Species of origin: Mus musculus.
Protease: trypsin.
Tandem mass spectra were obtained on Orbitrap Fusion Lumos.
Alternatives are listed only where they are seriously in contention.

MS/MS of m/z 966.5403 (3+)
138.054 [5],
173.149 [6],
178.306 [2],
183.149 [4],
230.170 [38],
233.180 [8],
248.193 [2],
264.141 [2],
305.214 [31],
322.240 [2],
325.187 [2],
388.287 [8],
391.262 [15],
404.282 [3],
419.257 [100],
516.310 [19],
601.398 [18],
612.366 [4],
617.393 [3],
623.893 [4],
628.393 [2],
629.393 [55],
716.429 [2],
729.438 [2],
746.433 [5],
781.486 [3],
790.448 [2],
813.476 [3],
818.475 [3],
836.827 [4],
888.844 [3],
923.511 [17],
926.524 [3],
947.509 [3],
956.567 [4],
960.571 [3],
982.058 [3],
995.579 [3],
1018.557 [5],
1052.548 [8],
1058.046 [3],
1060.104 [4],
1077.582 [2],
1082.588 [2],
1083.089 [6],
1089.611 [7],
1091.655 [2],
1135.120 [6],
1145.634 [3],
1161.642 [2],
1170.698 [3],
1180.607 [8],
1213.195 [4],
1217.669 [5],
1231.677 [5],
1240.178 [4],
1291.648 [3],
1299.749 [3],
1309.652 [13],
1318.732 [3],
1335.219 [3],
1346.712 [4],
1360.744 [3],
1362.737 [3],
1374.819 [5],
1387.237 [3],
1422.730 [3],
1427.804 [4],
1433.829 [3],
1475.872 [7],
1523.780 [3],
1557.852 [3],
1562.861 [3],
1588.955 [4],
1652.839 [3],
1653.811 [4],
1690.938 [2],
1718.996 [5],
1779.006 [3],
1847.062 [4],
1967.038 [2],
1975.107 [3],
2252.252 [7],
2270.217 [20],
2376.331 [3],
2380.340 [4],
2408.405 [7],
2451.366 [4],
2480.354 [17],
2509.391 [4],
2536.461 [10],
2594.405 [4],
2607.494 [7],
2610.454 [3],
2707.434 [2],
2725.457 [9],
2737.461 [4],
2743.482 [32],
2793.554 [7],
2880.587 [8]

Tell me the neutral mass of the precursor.
Taking the proton mass 1.00728 off the m/z and then multiplying by 3 gives 2896.599 Da.

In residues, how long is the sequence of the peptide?
It contains 18 residues.

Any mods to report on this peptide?
Yes, the following: a TMTpro tag on the N-terminus, a TMTpro tag on K6 and a TMTpro tag on K13.

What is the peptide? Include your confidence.
  [+304.2071]-NPLPSK[+304.2071]ETIEQEK[+304.2071]QAGES 99%

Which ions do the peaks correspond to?
whole tag 305.214
a1 391.262
b1 419.257
b2 516.310
a3 601.398
b3-NH3 612.366
int(PSK[+304.2071]) 617.393
b3 629.393
b8-H2O^2 729.438
int(PSK[+304.2071]E) 746.433
b5 813.476
y6 923.511
int(PLPSK[+304.2071]E) 956.567
int(PSK[+304.2071]ETI) 960.571
y7 1052.548
y14-H2O^2 1077.582
y15^2 1135.120
y8 1180.607
y17-NH3^2 1231.677
y17^2 1240.178
y9-H2O 1291.648
y9 1309.652
b7 1374.819
y10 1422.730
b8 1475.872
y11 1523.780
b9 1588.955
y12 1652.839
b12 1975.107

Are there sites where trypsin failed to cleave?
missed=2; after K6 and K13.

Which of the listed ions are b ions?
b1, b2, b3, b5, b7, b8, b9 and b12.

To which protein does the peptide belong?
Thymosin beta-4 (Tmsb4x, P20065), residues 33 to 50.

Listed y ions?
y6, y7, y8, y9, y10, y11, y12, y15 and y17.